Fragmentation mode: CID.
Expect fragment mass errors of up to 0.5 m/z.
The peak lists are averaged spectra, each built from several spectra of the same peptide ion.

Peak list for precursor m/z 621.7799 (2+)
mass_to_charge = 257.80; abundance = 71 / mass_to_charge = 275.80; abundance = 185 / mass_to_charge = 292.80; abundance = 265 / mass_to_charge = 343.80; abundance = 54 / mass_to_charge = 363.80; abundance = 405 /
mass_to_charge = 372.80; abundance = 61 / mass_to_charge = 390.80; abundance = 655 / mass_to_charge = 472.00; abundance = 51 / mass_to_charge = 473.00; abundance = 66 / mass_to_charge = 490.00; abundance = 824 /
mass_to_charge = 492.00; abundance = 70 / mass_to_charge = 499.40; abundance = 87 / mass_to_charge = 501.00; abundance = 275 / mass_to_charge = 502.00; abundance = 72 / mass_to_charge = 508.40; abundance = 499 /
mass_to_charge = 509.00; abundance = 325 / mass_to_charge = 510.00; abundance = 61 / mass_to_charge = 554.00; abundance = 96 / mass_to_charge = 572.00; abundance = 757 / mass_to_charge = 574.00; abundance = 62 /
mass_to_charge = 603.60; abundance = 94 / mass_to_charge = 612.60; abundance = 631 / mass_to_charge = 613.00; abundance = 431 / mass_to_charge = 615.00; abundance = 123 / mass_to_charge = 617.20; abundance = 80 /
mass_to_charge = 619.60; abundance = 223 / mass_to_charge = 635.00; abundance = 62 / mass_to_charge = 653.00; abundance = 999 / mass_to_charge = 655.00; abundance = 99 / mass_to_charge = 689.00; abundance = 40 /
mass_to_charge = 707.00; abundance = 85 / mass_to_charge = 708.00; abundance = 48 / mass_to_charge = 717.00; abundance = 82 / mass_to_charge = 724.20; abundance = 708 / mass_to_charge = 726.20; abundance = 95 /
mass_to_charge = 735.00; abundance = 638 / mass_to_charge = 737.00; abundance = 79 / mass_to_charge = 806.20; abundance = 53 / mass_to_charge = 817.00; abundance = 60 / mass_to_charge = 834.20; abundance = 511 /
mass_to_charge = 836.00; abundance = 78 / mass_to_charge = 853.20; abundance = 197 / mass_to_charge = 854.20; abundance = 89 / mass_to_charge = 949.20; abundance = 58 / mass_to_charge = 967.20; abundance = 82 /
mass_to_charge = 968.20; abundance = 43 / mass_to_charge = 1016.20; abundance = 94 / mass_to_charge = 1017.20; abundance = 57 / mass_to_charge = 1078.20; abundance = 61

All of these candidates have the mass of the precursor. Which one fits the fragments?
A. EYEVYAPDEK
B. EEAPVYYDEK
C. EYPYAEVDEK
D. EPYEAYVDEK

Choice D (EPYEAYVDEK).

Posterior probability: 0.99
Peaks accounted for:
ion	m/z
y2-H2O	257.80
y2	275.80
y3	390.80
y4-H2O	472.00
y4-NH3	473.00
y4	490.00
b4-H2O	501.00
b4-H2O 13C	502.00
y8++	508.40
b5-H2O	572.00
p-H2O++	612.60
y5-H2O	635.00
y5	653.00
y6-NH3	707.00
y6-NH3 13C	708.00
y6	724.20
b6-H2O	735.00
b7-H2O	834.20
y7-NH3	836.00
y7	853.20
y7 13C	854.20
b8-H2O	949.20
b8	967.20
b8 13C	968.20
y8	1016.20
y8 13C	1017.20
b9-H2O	1078.20